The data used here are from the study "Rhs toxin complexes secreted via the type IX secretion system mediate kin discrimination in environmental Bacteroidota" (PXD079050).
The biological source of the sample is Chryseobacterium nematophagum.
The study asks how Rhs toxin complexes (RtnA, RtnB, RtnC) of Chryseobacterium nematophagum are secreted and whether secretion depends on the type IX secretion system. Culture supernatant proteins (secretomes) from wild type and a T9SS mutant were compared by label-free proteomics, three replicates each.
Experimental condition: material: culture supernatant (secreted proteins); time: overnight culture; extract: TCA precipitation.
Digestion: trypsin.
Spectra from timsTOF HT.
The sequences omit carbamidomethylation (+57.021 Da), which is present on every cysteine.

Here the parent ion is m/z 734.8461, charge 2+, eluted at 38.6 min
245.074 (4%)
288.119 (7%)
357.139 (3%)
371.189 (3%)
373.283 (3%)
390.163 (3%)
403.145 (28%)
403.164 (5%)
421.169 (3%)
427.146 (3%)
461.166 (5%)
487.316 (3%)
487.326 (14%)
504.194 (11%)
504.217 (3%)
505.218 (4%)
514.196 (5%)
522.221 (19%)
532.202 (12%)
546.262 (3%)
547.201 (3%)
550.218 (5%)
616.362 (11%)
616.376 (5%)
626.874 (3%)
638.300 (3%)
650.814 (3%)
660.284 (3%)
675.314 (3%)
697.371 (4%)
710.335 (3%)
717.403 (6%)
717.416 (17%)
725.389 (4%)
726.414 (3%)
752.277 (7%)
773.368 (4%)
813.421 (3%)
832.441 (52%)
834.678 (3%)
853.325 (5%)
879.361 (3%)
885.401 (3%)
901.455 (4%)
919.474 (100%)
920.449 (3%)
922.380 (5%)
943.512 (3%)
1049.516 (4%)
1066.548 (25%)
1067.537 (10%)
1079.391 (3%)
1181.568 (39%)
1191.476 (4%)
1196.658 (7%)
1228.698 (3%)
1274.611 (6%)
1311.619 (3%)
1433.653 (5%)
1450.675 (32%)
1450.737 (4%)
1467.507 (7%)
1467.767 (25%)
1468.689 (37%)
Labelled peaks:
m/z 373.283: y3
m/z 487.326: y4
m/z 616.362: y5
m/z 717.416: y6
m/z 832.441: y7
m/z 919.474: y8
m/z 1066.548: y9
m/z 1181.568: y10
m/z 288.119: b3
m/z 403.145: b4
m/z 550.218: b5
m/z 752.277: b7
m/z 853.325: b8
m/z 901.455: y8-H2O
m/z 1049.516: y9-NH3
m/z 675.314: y12-H2O++
m/z 532.202: b5-H2O
m/z 1079.391: b10-NH3
m/z 1191.476: b11-H2O
m/z 522.221: a5
m/z 1468.689: precursor
Match: TGEDFSDTENLLK, probability 99%
PTMs: none; Share of listed intensity explained: 64%; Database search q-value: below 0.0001